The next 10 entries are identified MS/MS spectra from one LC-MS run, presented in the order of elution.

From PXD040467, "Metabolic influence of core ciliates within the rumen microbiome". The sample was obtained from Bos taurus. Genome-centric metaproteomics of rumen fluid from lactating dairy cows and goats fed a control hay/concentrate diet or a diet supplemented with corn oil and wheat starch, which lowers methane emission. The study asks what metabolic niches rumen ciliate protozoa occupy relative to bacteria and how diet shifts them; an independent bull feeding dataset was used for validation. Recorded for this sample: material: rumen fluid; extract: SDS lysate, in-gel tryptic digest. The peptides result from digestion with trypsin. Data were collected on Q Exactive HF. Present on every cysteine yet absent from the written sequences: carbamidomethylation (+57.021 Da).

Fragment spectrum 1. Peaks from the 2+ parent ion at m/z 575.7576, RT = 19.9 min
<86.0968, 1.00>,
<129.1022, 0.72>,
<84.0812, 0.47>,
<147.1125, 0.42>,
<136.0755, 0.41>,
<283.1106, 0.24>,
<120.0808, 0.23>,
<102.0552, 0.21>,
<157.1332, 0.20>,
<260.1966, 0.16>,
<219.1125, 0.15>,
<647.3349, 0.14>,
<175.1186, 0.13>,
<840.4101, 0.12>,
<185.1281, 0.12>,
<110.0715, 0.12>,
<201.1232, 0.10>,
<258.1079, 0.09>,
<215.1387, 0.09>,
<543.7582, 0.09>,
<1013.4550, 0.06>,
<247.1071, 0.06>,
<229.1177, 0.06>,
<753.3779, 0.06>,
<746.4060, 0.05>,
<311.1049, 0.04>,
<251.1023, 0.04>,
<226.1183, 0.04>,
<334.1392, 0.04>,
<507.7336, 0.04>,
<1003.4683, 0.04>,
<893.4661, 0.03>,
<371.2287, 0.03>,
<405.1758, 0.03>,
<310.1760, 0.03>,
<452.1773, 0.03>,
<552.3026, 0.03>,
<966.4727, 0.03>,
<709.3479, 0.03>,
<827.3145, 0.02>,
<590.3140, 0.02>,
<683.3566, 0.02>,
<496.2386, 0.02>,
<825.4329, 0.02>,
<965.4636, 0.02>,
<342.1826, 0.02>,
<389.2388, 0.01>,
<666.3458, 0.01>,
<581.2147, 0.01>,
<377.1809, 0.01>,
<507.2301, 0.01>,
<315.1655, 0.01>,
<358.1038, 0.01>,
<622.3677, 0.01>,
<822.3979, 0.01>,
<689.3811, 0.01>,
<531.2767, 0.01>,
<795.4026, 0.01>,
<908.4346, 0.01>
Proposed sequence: M(+15.99)YSSNYELK
Confidence: 99%
Mass error: -0.5 ppm
Source protein: Lipocalin 2 (LCN2, E1B6Z6)
Taxon: Bos taurus
Measured neutral mass: 1149.501 Da
Ion assignments:
84.0812	imm K-NH3
86.0968	imm L/I
102.0552	imm E
129.1022	y(1)-H2O
136.0755	imm Y
147.1125	y(1)
247.1071	b(2)-CH4SO
251.1023	internal YS
260.1966	y(2)
283.1106	a(2)
311.1049	b(2)
334.1392	b(3)-CH4SO
371.2287	y(3)-H2O
389.2388	y(3)
452.1773	internal YSSN
543.7582	precursor-CH4SO++
552.3026	y(4)
666.3458	y(5)
753.3779	y(6)
822.3979	y(7)-H2O
827.3145	b(7)-CH4SO
840.4101	y(7)
1003.4683	y(8)

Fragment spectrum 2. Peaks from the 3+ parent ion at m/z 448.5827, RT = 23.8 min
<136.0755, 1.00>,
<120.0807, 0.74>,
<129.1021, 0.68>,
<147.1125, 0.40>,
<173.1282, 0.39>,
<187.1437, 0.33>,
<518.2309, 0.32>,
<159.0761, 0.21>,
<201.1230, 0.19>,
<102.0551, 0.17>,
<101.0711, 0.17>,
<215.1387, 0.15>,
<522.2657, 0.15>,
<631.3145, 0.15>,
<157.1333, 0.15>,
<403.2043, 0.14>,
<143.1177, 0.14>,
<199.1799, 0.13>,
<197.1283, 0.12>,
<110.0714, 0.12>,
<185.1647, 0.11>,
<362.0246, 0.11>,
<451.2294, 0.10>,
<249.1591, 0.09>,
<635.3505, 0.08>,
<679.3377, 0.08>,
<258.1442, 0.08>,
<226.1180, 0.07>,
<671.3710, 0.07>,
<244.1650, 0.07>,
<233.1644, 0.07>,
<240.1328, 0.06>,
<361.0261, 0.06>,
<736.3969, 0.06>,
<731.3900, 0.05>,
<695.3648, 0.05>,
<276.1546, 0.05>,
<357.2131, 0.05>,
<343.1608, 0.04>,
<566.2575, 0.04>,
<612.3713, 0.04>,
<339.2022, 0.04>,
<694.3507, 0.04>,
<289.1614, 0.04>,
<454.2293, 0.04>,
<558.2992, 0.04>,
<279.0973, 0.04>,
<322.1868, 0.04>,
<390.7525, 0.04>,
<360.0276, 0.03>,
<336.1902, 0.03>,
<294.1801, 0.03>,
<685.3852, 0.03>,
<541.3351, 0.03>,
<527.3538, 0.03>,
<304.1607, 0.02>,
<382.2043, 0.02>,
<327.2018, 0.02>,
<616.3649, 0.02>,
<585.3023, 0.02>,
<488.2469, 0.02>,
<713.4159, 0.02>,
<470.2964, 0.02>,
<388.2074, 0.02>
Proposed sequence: DKILAATIDNNR
Confidence: 90%
Mass error: +4.3 ppm
Source protein: IF rod domain-containing protein (KRT13, A0A3Q1LJB2)
Taxon: Bos taurus
Measured neutral mass: 1342.726 Da
Ion assignments:
226.1180	b(2)-H2O
289.1614	y(2)
339.2022	b(3)-H2O
357.2131	b(3)
403.2043	y(3)
470.2964	b(4)
518.2309	y(4)
541.3351	b(5)
612.3713	b(6)
631.3145	y(5)
713.4159	b(7)

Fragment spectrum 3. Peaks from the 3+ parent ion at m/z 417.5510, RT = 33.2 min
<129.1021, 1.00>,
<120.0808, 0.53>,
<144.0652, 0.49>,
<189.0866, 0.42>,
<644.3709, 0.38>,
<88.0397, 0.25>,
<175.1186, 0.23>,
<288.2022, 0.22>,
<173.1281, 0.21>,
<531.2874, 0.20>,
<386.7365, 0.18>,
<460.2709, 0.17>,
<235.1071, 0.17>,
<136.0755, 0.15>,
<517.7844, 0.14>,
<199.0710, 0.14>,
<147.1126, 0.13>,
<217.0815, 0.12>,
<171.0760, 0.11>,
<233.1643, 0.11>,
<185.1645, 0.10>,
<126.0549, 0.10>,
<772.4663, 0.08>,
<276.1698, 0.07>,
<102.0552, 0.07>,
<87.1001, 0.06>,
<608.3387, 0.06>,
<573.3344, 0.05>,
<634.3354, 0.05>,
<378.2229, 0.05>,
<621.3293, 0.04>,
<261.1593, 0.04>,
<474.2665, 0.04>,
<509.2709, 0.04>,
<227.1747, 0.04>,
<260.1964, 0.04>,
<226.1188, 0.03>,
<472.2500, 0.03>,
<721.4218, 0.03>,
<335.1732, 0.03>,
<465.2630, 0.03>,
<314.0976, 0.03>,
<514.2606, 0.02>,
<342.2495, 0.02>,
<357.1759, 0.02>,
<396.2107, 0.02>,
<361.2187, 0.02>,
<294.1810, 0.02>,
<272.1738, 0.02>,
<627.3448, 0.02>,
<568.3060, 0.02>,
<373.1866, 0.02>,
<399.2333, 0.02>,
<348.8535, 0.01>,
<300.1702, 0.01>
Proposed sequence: DTDFKLNELR
Confidence: 99%
Mass error: +0.7 ppm
Source protein: Serotransferrin (TF, Q29443)
Taxon: Bos taurus
Measured neutral mass: 1249.631 Da
Ion assignments:
88.0397	a(1)
102.0552	imm E
120.0808	imm F
175.1186	y(1)
189.0866	a(2)
199.0710	b(2)-H2O
217.0815	b(2)
276.1698	internal FK
288.2022	y(2)
314.0976	b(3)-H2O
357.1759	internal LNE
378.2229	y(6)-NH3++
386.7365	y(6)++
399.2333	y(3)-H2O
460.2709	y(7)++
509.2709	y(8)-NH3++
514.2606	y(4)-NH3
517.7844	y(8)++
531.2874	y(4)
568.3060	y(9)++
627.3448	y(5)-NH3
644.3709	y(5)
772.4663	y(6)

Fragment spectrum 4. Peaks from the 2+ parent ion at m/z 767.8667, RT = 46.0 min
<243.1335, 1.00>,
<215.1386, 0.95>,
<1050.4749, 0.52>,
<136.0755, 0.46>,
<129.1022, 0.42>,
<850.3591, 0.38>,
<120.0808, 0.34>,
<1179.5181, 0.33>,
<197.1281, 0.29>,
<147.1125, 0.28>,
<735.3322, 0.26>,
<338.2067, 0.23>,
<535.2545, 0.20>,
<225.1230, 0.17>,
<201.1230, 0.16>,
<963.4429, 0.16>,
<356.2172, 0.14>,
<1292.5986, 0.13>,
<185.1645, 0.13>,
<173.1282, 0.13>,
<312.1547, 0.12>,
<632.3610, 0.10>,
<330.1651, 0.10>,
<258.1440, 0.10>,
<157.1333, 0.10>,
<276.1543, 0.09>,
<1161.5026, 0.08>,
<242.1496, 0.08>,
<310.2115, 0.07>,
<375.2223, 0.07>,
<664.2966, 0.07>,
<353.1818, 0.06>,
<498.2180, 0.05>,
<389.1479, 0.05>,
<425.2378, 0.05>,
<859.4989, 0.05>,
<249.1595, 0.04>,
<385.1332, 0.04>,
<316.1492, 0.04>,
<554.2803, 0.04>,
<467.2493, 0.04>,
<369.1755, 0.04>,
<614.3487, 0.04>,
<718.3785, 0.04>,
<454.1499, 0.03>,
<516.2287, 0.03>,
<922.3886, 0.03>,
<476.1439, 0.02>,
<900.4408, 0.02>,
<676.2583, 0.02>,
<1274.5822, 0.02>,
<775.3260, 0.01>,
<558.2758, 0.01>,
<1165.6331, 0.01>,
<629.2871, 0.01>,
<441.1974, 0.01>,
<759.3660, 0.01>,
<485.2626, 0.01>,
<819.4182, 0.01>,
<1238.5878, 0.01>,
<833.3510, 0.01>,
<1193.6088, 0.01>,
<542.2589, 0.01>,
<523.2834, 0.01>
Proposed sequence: ELLESLDAECVEK
Confidence: 99%
Mass error: -2.9 ppm
Measured neutral mass: 1533.719 Da
Ion assignments:
129.1022	y(1)-H2O
147.1125	y(1)
173.1282	internal SL-CO
201.1230	internal SL
215.1386	a(2)
225.1230	b(2)-H2O
243.1335	b(2)
258.1440	y(2)-H2O
276.1543	y(2)
312.1547	internal LES-H2O
316.1492	internal SLD
330.1651	internal LES
338.2067	b(3)-H2O
356.2172	b(3)
375.2223	y(3)
389.1479	internal ECV
467.2493	b(4)-H2O
476.1439	internal DAEC
485.2626	b(4)
535.2545	y(4)
554.2803	b(5)-H2O
664.2966	y(5)
735.3322	y(6)
850.3591	y(7)
963.4429	y(8)
1050.4749	y(9)
1161.5026	y(10)-H2O
1179.5181	y(10)
1274.5822	y(11)-H2O
1292.5986	y(11)

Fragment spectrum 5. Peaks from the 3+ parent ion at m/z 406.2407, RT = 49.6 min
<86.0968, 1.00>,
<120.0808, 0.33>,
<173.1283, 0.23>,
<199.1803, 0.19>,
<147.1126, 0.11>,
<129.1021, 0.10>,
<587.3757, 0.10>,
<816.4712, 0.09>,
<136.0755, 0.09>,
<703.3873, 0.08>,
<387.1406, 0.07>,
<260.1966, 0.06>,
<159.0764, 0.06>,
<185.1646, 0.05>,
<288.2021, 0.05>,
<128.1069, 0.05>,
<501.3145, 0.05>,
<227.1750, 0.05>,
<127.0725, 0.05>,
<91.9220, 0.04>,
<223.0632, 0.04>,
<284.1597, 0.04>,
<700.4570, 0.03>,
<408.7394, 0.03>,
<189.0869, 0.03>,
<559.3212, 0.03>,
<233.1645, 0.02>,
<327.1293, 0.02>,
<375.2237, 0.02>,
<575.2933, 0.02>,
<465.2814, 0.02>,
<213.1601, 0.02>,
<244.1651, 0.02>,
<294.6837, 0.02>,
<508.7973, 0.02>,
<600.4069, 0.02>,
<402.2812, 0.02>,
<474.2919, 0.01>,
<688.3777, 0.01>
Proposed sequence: VTSILDWVRK
Confidence: 99%
Mass error: +2.2 ppm
Source protein: Haptoglobin (HP, Q2TBU0)
Taxon: Bos taurus
Measured neutral mass: 1215.700 Da
Ion assignments:
86.0968	imm L/I
129.1021	y(1)-H2O
147.1126	y(1)
173.1283	a(2)
189.0869	internal TS
199.1803	internal IL-CO
227.1750	internal IL
294.6837	y(4)++
402.2812	y(3)
408.7394	y(6)++
465.2814	y(7)++
508.7973	y(8)++
559.3212	y(9)++
703.3873	y(5)
816.4712	y(6)

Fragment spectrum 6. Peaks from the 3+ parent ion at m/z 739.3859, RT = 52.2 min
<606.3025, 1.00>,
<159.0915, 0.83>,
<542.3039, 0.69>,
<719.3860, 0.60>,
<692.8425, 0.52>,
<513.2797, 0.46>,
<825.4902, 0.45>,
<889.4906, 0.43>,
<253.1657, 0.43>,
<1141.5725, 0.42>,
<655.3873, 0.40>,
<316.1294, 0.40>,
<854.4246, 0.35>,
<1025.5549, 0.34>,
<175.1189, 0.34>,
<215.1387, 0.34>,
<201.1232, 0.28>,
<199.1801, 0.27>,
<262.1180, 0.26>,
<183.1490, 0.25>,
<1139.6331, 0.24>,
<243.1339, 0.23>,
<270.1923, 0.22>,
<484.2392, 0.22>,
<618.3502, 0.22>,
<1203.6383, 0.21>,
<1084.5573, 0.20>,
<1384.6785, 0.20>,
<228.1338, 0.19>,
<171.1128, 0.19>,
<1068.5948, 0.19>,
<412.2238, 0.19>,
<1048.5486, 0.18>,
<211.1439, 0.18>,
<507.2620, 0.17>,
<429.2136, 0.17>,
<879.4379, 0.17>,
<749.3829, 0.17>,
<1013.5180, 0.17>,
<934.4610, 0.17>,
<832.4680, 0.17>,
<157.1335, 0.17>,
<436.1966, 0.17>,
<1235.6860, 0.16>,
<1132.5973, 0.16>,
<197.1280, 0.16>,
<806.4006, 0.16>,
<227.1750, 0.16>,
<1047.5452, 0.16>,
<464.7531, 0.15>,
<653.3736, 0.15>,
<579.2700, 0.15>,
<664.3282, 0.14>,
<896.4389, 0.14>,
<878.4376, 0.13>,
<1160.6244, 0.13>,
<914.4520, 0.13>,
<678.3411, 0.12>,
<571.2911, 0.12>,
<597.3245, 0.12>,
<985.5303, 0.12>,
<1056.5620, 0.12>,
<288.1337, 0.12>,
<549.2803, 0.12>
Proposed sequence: LRPGTQCTVAGWGLIGLNM(+15.99)R
Confidence: 99%
Mass error: +0.2 ppm
Source protein: Peptidase S1 domain-containing protein (LOC505658, A0AAA9TPH0)
Taxon: Bos taurus
Measured neutral mass: 2215.136 Da
Ion assignments:
159.0915	imm W
171.1128	internal VA
175.1189	y(1)
199.1801	internal LI-CO
201.1232	internal TV
227.1750	internal LI
228.1338	internal LN
253.1657	b(2)-NH3
270.1923	b(2)
436.1966	y(3)
507.2620	b(9)++
542.3039	y(5)-CH4SO
549.2803	y(4)
571.2911	b(11)++
606.3025	y(5)
653.3736	b(6)
655.3873	y(6)-CH4SO
664.3282	b(12)++
692.8425	b(13)++
719.3860	y(6)
749.3829	b(14)++
825.4902	y(8)-CH4SO
832.4680	y(7)
889.4906	y(8)
896.4389	b(8)-H2O
914.4520	b(8)
985.5303	a(9)
1013.5180	b(9)
1056.5620	a(10)
1068.5948	y(10)-CH4SO
1084.5573	b(10)
1132.5973	y(10)
1139.6331	y(11)-CH4SO
1141.5725	b(11)
1203.6383	y(11)
1384.6785	b(13)

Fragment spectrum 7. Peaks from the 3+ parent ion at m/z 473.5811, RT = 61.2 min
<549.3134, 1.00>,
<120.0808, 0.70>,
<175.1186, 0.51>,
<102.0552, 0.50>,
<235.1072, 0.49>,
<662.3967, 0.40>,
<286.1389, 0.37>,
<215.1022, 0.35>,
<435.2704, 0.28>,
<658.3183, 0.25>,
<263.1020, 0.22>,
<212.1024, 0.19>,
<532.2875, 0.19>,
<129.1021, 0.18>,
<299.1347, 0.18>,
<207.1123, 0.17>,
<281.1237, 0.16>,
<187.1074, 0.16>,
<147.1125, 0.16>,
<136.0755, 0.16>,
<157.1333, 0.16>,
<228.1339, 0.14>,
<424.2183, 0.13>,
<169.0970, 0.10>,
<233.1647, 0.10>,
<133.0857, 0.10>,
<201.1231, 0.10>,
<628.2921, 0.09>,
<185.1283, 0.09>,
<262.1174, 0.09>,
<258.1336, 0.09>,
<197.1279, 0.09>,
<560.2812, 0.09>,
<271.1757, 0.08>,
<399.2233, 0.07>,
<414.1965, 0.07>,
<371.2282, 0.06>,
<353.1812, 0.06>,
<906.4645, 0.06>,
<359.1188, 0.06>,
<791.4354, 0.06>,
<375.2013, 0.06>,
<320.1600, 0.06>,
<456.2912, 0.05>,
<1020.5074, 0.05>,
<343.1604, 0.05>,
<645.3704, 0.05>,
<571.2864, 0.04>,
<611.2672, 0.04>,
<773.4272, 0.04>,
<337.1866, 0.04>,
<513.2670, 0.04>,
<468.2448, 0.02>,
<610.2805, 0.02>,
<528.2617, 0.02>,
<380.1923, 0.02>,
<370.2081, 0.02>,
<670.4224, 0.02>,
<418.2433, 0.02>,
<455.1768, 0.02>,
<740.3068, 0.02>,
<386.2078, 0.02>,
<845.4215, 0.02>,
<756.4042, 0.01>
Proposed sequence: VDALNDEINFLR
Confidence: 99%
Mass error: +0.9 ppm
Source protein: KRT4 protein (KRT4, A4IFP2)
Taxon: Bos taurus
Measured neutral mass: 1417.721 Da
Ion assignments:
102.0552	imm E
120.0808	imm F
157.1333	internal AL-CO
175.1186	y(1)
185.1283	internal AL
187.1074	a(2)
215.1022	b(2)
228.1339	internal LN
262.1174	internal NF
271.1757	y(2)-NH3
286.1389	b(3)
343.1604	internal LND
359.1188	internal NDE
371.2282	a(4)
375.2013	internal INF
399.2233	b(4)
414.1965	internal DALN
418.2433	y(3)-NH3
435.2704	y(3)
513.2670	b(5)
532.2875	y(4)-NH3
549.3134	y(4)
610.2805	b(6)-H2O
611.2672	b(6)-NH3
628.2921	b(6)
645.3704	y(5)-NH3
662.3967	y(5)
740.3068	b(7)-NH3
773.4272	y(6)-H2O
791.4354	y(6)
906.4645	y(7)
1020.5074	y(8)

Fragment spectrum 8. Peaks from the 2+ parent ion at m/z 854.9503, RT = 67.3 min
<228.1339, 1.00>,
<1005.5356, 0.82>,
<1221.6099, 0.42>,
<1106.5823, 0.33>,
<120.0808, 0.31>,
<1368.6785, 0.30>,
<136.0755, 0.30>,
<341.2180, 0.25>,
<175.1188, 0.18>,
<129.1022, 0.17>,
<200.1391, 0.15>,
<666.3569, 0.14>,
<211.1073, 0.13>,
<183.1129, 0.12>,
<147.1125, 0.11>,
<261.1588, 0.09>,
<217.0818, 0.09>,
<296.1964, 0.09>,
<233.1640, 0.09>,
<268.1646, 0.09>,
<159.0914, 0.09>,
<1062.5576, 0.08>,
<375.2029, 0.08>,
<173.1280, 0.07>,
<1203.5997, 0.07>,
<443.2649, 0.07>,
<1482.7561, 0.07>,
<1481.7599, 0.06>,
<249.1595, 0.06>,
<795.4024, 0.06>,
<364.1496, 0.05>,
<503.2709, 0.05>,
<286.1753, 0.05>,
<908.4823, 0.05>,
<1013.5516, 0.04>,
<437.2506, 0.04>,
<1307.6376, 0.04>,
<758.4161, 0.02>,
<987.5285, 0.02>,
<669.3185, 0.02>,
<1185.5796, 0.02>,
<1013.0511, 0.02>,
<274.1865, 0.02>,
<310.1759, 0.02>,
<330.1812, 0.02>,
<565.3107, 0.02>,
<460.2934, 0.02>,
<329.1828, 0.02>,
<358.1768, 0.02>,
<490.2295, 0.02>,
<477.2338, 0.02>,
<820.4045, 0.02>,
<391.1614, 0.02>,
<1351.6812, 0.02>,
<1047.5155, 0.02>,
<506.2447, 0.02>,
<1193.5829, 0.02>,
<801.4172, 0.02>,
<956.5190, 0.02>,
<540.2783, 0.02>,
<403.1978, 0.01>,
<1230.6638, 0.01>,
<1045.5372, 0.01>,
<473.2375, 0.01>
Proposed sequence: INLFDTPLETQYVR
Confidence: 99%
Mass error: +1.7 ppm
Source protein: Lactadherin (MFGE8, Q95114)
Taxon: Bos taurus
Measured neutral mass: 1707.886 Da
Ion assignments:
120.0808	imm F
136.0755	imm Y
175.1188	y(1)
200.1391	a(2)
211.1073	b(2)-NH3
217.0818	internal DT
228.1339	b(2)
233.1640	internal LF-CO
261.1588	internal LF
274.1865	y(2)
341.2180	b(3)
364.1496	internal FDT
375.2029	internal NLF
437.2506	y(3)
477.2338	internal LFDT
490.2295	internal NLFD
503.2709	y(8)++
565.3107	y(4)
666.3569	y(5)
795.4024	y(6)
801.4172	b(7)
908.4823	y(7)
987.5285	y(8)-H2O
1005.5356	y(8)
1106.5823	y(9)
1203.5997	y(10)-H2O
1221.6099	y(10)
1368.6785	y(11)
1481.7599	y(12)
1482.7561	y(12) isotope

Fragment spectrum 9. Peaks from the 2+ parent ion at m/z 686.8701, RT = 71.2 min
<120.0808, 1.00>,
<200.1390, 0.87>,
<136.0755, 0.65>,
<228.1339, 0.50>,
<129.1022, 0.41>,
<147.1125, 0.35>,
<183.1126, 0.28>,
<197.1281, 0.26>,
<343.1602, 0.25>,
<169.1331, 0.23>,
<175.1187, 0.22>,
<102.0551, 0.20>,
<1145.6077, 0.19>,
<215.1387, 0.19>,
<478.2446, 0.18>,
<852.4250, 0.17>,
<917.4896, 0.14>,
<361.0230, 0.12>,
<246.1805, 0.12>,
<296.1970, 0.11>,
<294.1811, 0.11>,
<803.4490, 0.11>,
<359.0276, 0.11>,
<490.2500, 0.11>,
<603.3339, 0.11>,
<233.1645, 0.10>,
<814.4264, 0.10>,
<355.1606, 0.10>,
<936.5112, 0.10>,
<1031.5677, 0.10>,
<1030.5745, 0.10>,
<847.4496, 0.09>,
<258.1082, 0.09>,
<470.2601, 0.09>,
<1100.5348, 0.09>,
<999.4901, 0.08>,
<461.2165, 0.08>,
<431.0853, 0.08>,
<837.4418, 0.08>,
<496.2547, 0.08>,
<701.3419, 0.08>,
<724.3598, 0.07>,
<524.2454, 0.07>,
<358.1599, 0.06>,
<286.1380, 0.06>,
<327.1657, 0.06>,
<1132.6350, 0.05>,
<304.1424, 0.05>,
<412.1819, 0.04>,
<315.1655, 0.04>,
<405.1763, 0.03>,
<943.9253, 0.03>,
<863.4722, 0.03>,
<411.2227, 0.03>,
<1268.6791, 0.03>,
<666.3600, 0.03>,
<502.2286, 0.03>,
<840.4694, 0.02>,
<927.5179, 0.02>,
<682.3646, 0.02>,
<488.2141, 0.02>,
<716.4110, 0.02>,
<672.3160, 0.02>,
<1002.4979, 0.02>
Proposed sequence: NLDLNSIIDEVK
Confidence: 99%
Mass error: +0.8 ppm
Source protein: Keratin, type II cytoskeletal 1 (KRT1, G3N0V2)
Taxon: Bos taurus
Measured neutral mass: 1371.726 Da
Ion assignments:
102.0551	imm E
129.1022	y(1)-H2O
147.1125	y(1)
200.1390	a(2)
228.1339	b(2)
246.1805	y(2)
315.1655	a(3)
343.1602	b(3)
358.1599	internal IDE
490.2500	y(4)
603.3339	y(5)
716.4110	y(6)
803.4490	y(7)
917.4896	y(8)
1030.5745	y(9)
1145.6077	y(10)

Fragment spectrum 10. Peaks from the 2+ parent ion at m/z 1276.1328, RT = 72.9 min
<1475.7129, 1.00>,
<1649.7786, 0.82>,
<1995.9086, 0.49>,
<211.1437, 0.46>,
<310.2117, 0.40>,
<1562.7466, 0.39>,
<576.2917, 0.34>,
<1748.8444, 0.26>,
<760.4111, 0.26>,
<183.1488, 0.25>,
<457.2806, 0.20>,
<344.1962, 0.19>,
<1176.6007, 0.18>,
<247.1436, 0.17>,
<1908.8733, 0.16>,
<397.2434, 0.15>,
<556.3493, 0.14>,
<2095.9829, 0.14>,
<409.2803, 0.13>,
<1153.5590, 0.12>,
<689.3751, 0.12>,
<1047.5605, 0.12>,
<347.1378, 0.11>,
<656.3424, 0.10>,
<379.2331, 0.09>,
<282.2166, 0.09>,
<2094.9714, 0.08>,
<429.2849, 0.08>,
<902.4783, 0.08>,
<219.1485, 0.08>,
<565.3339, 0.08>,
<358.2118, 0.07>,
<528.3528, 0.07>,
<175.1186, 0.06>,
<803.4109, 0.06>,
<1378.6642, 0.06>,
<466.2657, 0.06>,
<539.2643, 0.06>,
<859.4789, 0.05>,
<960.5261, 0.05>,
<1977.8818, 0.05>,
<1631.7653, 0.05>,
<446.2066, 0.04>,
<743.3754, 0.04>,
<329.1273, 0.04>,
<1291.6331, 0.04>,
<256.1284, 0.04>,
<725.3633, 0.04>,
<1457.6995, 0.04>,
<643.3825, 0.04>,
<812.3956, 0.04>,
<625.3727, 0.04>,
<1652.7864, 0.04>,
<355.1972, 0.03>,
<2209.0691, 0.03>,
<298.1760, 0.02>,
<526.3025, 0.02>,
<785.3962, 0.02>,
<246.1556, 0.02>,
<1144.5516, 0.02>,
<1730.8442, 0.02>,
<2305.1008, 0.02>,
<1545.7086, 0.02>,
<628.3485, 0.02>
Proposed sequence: VFPLVSCVSSPSDESTVALGCLAR
Confidence: 99%
Mass error: +2.1 ppm
Measured neutral mass: 2550.251 Da
Ion assignments:
175.1186	y(1)
183.1488	internal PL-CO
211.1437	internal PL
219.1485	a(2)
246.1556	y(2)
247.1436	b(2)
310.2117	internal PLV
329.1273	internal VSC-H2O
344.1962	b(3)
347.1378	internal VSC
358.2118	internal FPL
397.2434	internal PLVS
429.2849	a(4)
446.2066	internal VSCV
457.2806	b(4)
528.3528	a(5)
556.3493	b(5)
576.2917	y(5)
625.3727	b(6)-H2O
643.3825	b(6)
656.3424	internal PLVSCV
689.3751	y(6)
760.4111	y(7)
785.3962	b(7)-H2O
803.4109	b(7)
859.4789	y(8)
902.4783	b(8)
960.5261	y(9)
1047.5605	y(10)
1144.5516	y(22)-NH3++
1176.6007	y(11)
1291.6331	y(12)
1378.6642	y(13)
1457.6995	y(14)-H2O
1475.7129	y(14)
1545.7086	y(15)-NH3
1562.7466	y(15)
1631.7653	y(16)-H2O
1649.7786	y(16)
1730.8442	y(17)-H2O
1748.8444	y(17)
1908.8733	y(18)
1977.8818	y(19)-H2O
1995.9086	y(19)
2094.9714	y(20)
2095.9829	y(20) isotope
2305.1008	y(22)